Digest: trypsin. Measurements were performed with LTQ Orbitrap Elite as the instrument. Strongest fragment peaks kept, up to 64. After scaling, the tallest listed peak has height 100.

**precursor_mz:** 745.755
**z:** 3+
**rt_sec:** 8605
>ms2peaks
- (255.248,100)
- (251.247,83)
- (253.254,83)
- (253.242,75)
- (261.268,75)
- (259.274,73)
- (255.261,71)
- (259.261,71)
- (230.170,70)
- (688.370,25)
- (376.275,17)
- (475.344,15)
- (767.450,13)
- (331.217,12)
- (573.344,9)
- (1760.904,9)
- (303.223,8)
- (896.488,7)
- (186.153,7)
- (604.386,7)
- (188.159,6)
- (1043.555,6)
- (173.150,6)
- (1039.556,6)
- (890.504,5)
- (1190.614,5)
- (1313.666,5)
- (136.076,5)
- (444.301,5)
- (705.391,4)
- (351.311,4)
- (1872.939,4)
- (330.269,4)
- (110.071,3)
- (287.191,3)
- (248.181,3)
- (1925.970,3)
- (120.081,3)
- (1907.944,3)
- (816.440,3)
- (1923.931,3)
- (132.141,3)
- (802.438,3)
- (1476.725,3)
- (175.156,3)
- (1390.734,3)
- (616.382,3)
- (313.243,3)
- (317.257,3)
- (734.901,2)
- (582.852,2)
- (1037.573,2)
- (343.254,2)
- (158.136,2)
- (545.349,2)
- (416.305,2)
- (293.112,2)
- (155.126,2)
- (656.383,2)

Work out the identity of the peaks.
120.081	imm(F)
136.076	imm(Y)
230.170	intact tag
303.223	a1
331.217	b1
376.275	y1
416.305	a2
444.301	b2
475.344	y2
545.349	a3
573.344	b3
604.386	y3
688.370	b4
734.901	b8²⁺
767.450	y4
816.440	b9²⁺
896.488	y5
1043.555	y6
1760.904	b10

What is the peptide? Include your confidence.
{"(+229.16)-TLEDK(+229.16)FFEYEVK(+229.16)": "secure"}

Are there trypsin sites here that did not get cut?
n = 1; after K5.

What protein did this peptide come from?
V-type proton ATPase subunit (MGAL_10B042945, A0A8B6G7D2), residues 289 to 300.